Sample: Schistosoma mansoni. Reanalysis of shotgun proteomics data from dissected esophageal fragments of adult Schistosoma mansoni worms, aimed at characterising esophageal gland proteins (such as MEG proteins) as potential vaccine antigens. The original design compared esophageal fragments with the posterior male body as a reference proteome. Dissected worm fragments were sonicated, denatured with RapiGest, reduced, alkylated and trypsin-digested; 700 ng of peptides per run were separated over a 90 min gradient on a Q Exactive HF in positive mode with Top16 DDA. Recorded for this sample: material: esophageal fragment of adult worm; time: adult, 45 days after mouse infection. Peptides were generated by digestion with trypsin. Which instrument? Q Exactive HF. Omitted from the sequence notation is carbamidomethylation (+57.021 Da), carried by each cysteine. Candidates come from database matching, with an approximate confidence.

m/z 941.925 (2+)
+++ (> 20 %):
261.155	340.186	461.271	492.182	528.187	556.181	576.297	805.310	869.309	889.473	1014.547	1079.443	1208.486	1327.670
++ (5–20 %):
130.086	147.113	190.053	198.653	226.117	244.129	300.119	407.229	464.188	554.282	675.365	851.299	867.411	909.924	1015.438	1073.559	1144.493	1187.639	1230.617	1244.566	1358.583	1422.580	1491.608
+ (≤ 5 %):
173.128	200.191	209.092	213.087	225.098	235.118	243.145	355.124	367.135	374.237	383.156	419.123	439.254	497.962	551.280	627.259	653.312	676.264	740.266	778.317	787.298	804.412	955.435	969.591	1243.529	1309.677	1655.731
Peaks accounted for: y1 (147.113) | y2 (261.155) | y3 (374.237) | y4 (461.271) | y5 (576.297) | y6 (675.365) | y7 (804.412) | y9 (1014.547) | y11 (1230.617) | y12 (1327.670) | b1 (190.053) | b3 (419.123) | b4 (556.181) | b6 (740.266) | b7 (869.309) | b9 (1079.443) | b10 (1208.486) | b12 (1422.580) | y1-NH3 (130.086) | y2-H2O (243.145) | y2-NH3 (244.129) | b3-CH4SO (355.124) | b4-CH4SO (492.182) | b6-CH4SO (676.264) | b7-CH4SO (805.310) | b7-H2O (851.299) | b10-CH4SO (1144.493) | b12-CH4SO (1358.583) | b13-H2O (1491.608) | a4 (528.187) | parent-CH4SO^2+ (909.924) | int. HP (235.118) | int. EPL (340.186) | int. NDH (367.135) | int. PLEV (439.254) | int. NDHP (464.188) | int. PLEVD (554.282) | int. PSEPLE (653.312)
Candidate: [+42.0106]-M[+15.9949]NDHPSEPLEVDSLNK
Certainty: confident
Other candidates: -
Mods: acetylation on the N-terminus and oxidation on M1; Intensity explained: 79%; Protein match: Small integral membrane protein 15 (G4VAZ8); Position in protein: 1-16; Taxon: Schistosoma mansoni; Neutral mass: 1881.835 Da